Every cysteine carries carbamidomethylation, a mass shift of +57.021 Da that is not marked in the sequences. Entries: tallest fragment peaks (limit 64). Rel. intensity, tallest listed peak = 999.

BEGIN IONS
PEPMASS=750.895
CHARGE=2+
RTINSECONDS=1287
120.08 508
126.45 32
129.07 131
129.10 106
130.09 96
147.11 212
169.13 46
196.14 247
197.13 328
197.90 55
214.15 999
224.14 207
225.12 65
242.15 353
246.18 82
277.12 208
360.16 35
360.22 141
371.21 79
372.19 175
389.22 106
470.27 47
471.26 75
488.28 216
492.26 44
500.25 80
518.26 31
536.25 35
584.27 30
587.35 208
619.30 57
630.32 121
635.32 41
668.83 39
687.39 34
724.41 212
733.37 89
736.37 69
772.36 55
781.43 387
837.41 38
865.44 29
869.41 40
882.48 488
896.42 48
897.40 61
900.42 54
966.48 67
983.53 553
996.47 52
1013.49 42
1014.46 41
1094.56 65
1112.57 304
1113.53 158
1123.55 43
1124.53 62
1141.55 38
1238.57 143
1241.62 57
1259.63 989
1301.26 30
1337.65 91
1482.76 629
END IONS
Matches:
* QIFETTGHVQNVK: confident, 99%
PTMs: none; Elemental formula: C66H105N19O21; Monoisotopic mass: 1499.7732 Da; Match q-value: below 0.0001; Protein match: RRM domain-containing protein (SMACR_02147, A0A8S8ZV21); Location: 109-121; Organism: Sordaria macrospora; Measured neutral mass: 1499.775 Da; Residues the ladder does not order: Q1-I2
Fragment annotation: 120.08 imm. F, 129.10 y1-H2O, 130.09 y1-NH3, 147.11 y1, 214.15 a2, 224.14 b2-H2O, 225.12 b2-NH3, 242.15 b2, 246.18 y2, 277.12 internal FE, 360.22 y3, 371.21 b3-H2O, 372.19 b3-NH3, 389.22 b3, 470.27 y4-H2O, 471.26 y4-NH3, 488.28 y4, 492.26 y9^2+, 500.25 b4-H2O, 518.26 b4, 587.35 y5, 619.30 b11-H2O^2+, 630.32 y11^2+, 668.83 b12-H2O^2+, 724.41 y6, 781.43 y7, 865.44 y8-NH3, 882.48 y8, 896.42 b8-H2O, 897.40 b8-NH3, 983.53 y9, 996.47 b9-NH3, 1013.49 b9, 1094.56 y10-H2O, 1112.57 y10, 1123.55 b10-H2O, 1124.53 b10-NH3, 1141.55 b10, 1238.57 b11-NH3, 1241.62 y11-H2O, 1259.63 y11, 1337.65 b12-NH3

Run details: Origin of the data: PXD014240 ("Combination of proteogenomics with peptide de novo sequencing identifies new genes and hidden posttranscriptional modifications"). The sample analysed here came from Sordaria macrospora. Recorded for this sample: strain: R19027 (wild type); genotype: wild type; genome: PRJNA391581; material: mycelium; time: 7 days; medium: BMM liquid medium; method: trypsin digestion, pH 8. The digesting enzyme was trypsin.